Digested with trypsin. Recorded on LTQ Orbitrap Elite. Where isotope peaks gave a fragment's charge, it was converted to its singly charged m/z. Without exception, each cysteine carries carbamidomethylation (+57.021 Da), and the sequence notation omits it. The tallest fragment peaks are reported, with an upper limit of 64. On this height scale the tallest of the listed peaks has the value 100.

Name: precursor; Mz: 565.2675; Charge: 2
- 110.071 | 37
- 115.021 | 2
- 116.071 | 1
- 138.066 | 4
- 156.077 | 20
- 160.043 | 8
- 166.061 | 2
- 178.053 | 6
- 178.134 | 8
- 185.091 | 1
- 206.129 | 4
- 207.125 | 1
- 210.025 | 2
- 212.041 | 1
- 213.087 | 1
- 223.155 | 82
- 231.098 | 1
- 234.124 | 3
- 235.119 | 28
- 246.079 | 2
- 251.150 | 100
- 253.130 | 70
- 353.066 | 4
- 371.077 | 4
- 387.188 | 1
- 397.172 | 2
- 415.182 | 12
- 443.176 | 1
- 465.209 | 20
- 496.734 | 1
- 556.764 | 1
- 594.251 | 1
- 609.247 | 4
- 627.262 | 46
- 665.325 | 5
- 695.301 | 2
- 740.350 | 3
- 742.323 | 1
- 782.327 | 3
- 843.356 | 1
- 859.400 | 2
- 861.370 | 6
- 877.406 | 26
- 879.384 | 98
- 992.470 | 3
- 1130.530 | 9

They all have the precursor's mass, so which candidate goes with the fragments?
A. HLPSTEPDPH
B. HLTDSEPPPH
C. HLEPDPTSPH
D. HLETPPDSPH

A, namely HLPSTEPDPH. b and y ion matches: 12 for A, 7 for B, 7 for C and 7 for D.

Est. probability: 99%
Peaks accounted for:
b2 251.15
y8 879.38
a2 223.16
y2 253.13
PSTEPD internal 627.26
imm(H) 110.07
y2-H2O 235.12
b8 877.41
y1 156.08
y4 465.21
PSTE internal 415.18
y8-H2O 861.37
b6 665.33
y1-H2O 138.07
y9 992.47
y7 782.33
y6 695.30
b8-H2O 859.40
PD internal 213.09
TE internal 231.10
PS internal 185.09
y5 594.25
TEPD internal 443.18
y9^2 496.73